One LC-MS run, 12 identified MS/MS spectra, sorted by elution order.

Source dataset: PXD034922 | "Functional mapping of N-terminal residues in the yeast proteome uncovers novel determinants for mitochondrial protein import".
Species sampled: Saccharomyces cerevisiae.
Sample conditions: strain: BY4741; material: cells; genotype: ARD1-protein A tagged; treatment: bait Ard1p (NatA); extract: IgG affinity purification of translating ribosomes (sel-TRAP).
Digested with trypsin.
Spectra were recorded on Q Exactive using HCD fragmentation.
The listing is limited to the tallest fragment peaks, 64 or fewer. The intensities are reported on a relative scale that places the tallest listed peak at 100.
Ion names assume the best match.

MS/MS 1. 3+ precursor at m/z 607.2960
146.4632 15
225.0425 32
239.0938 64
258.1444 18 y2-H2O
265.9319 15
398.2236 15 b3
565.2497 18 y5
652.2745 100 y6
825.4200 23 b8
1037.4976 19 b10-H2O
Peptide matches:
1. LFHPTSAAETLSSSDEK, 90%
Mass error: +1.4 ppm | Order taken from the database: L1-H3, P4-A8, E9-L11, S13-K17

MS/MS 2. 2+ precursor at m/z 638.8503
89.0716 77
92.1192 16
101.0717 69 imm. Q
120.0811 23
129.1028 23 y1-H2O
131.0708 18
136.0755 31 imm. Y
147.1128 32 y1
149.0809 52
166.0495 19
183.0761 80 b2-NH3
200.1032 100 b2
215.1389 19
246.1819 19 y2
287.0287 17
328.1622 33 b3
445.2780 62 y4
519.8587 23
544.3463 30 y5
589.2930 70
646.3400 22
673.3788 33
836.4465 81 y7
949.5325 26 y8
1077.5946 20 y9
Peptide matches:
1. AQQLYEVAQVK, 99%
Mass error: +2.9 ppm | Order taken from the database: A1-Q2, Y5-E6, A8-Q9

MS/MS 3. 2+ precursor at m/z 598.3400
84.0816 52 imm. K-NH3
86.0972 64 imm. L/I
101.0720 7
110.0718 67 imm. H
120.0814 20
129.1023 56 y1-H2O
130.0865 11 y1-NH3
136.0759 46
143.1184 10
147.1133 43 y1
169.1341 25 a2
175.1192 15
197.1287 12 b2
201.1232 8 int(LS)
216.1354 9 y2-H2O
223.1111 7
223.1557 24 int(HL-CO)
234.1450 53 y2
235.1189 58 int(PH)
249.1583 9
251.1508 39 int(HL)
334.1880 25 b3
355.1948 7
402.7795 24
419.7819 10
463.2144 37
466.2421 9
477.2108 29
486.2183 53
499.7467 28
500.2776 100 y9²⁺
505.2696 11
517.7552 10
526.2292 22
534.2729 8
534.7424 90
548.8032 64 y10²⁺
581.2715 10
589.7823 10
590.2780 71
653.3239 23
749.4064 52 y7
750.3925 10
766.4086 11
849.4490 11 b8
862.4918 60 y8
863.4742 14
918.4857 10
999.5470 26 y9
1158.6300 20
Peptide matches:
1. VPHLSSDLLSK, 99%
Mass error: +3.9 ppm | Order taken from the database: S5-L8

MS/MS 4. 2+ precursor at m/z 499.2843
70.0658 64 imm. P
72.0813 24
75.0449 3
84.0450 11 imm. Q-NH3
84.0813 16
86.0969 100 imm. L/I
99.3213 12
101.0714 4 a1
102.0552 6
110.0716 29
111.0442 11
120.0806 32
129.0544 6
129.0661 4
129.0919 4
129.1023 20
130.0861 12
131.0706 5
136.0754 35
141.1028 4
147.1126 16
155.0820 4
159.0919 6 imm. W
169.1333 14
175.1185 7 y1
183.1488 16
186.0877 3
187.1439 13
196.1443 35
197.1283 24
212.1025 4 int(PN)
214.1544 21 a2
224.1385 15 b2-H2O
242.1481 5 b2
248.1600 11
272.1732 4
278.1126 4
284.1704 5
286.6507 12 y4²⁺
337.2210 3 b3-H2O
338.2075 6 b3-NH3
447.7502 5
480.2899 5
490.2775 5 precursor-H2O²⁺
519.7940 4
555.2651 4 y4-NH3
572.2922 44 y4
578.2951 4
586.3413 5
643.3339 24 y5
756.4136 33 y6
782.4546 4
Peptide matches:
1. QILAPNWR, 95%
Mass error: +3.6 ppm | Order taken from the database: Q1-I2, P5-W7

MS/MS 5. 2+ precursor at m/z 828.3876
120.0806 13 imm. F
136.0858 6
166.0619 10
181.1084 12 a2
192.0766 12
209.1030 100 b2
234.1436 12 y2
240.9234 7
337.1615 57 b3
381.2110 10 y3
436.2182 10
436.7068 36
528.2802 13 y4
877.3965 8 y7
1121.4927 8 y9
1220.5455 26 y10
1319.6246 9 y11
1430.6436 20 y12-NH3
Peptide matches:
1. AHQVVEDGYEFFSK, 99%
Mass error: -1.3 ppm | Order taken from the database: A1-H2, E6-D7, G8-E10, S13-K14

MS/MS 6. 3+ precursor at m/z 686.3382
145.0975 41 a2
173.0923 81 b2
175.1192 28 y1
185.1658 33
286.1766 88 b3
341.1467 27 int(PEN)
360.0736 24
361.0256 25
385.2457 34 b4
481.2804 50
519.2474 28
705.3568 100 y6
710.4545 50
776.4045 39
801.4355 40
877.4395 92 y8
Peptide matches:
1. TALVYPENYETASVNTER, 90%
Mass error: +8.7 ppm | Order taken from the database: T1-A2, Y5-E10, T11-A12, S13-E17

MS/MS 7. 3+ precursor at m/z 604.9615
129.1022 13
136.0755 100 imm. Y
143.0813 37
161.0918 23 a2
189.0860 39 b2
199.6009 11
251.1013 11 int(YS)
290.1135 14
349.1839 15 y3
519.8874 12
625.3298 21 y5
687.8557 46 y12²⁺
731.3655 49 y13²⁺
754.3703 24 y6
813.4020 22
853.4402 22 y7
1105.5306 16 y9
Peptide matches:
1. STYSGLVDHVEYISSR, 99%
Mass error: -3.5 ppm | Order taken from the database: S1-T2, G5-V7, D8-H9, Y12-I13, S14-R16

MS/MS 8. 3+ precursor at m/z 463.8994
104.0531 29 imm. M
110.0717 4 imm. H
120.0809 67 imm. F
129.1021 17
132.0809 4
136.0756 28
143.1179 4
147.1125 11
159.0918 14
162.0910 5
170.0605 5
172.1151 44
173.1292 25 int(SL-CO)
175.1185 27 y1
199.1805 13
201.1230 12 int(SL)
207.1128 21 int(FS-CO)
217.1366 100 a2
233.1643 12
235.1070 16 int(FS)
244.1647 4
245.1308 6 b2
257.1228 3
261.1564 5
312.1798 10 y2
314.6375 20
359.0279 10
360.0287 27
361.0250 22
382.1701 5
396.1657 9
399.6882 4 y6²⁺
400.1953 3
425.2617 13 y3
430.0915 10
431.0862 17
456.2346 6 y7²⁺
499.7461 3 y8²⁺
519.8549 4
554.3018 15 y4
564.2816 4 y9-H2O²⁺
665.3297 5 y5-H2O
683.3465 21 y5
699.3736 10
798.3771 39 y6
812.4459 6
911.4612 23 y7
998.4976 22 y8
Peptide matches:
1. MIFSLDEELHR, 99%
Mass error: +0.4 ppm | Order taken from the database: M1-I2

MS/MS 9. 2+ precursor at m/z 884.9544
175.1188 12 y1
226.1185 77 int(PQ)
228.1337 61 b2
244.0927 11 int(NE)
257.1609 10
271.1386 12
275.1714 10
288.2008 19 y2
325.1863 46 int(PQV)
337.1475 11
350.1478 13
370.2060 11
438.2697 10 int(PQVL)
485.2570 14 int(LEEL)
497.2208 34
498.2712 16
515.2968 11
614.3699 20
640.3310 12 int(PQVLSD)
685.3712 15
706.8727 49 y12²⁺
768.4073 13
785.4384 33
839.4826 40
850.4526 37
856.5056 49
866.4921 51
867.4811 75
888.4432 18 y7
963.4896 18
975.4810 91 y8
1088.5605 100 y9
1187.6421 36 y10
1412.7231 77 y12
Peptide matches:
1. INEPQVLSDNLEELR, 99%
Mass error: -3.4 ppm | Order taken from the database: I1-N2, P4-Q5, D9-E13

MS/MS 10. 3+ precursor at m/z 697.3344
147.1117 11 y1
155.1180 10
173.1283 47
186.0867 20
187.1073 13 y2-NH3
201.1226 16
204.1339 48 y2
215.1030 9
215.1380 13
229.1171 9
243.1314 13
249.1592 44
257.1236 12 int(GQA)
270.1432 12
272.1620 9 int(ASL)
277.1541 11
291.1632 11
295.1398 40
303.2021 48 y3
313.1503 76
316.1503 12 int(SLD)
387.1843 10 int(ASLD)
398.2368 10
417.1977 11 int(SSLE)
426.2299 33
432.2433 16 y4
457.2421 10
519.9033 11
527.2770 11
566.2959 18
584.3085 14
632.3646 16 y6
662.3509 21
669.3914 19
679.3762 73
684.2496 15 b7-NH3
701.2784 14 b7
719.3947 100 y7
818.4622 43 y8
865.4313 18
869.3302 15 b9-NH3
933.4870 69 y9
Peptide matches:
1. AGDNDDLGQASLDVSSLEVGK, 90%
Mass error: +0.1 ppm | Order taken from the database: A1-L7, G8-L12, S16-L17

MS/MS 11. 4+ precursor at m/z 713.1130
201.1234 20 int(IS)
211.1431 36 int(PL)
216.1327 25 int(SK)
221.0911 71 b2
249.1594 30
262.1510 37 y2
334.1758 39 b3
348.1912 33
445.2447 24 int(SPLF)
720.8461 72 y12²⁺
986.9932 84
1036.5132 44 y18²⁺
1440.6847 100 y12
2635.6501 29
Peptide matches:
1. YGISPLFVSMVSKPSEQHVQIMESR, 90%
Mass error: -0.8 ppm | Order taken from the database: Y1-G2, S4-F7, V8-K13, P14-E23, S24-R25

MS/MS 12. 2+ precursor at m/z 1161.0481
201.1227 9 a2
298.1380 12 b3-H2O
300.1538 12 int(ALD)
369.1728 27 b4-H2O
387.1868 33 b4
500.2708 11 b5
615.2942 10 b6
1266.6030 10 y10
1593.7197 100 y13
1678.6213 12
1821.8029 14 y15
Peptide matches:
1. DLSALDLPDDAEEWSYVLNR, 90%
Mass error: -1.8 ppm | Order taken from the database: D1-A4, P8-D10, A11-R20